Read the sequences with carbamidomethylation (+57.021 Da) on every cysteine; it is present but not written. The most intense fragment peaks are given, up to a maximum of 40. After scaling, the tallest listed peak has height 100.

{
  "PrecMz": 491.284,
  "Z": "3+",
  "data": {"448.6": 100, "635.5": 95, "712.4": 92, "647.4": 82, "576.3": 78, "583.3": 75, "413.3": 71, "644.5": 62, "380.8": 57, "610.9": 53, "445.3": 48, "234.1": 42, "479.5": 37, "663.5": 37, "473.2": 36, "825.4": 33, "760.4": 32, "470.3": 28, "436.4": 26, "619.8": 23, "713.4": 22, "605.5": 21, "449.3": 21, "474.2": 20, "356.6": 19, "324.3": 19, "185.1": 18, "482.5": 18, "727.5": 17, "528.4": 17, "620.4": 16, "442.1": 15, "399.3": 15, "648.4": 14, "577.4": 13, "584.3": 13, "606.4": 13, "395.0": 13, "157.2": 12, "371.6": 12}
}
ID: ALN(+0.98)VAIELAQTLSK, 0.95
Modified residues: deamidation on N3
Formula: C65H114N16O22
Monoisotopic mass: 1470.8294 Da
Organism: Magallana gigas
Precursor neutral mass: 1470.830 Da
Fragment ions:
mz,ion
157.2,a2
185.1,b2
234.1,y2
324.3,y6++
356.6,b7++
380.8,y7++
399.3,b4
413.3,b8++
436.4,y8-H2O++
445.3,y8++
448.6,b9++
470.3,b5
528.4,y10-H2O++
576.3,y5
577.4,y5 M+1
583.3,b6
584.3,b6 M+1
610.9,b12-H2O++
619.8,b12++
644.5,y12++
647.4,y6
648.4,y6 M+1
663.5,b13++
712.4,b7
713.4,b7 M+1
760.4,y7
825.4,b8

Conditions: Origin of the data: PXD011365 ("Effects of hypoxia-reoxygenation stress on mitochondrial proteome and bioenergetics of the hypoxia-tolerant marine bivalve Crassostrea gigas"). The biological material was derived from Magallana gigas. The sample: material: gill mitochondria; extract: phosphoprotein-enriched mitochondrial proteins. Protein digestion was performed with trypsin. Fragment m/z values are accurate only to about 0.5.